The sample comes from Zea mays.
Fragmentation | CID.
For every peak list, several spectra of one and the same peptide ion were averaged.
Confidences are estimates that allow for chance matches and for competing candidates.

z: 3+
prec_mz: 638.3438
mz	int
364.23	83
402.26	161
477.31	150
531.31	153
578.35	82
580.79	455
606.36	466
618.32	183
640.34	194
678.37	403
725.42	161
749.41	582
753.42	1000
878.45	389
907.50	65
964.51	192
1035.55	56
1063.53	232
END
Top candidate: IHLLEFPGGAEAFELAAK
ID confidence: high
Mods: none; Chemical formula: C90H137N21O25
Explained peaks: 402.26 y(4) | 531.31 y(5) | 678.37 y(6) | 749.41 y(7) | 878.45 y(8) | 1063.53 y(11) | 580.79 y(12)²⁺ | 364.23 b(3) | 477.31 b(4) | 606.36 b(5) | 753.42 b(6) | 907.50 b(8) | 964.51 b(9) | 1035.55 b(10) | 618.32 b(12)²⁺ | 578.35 a(5) | 725.42 a(6)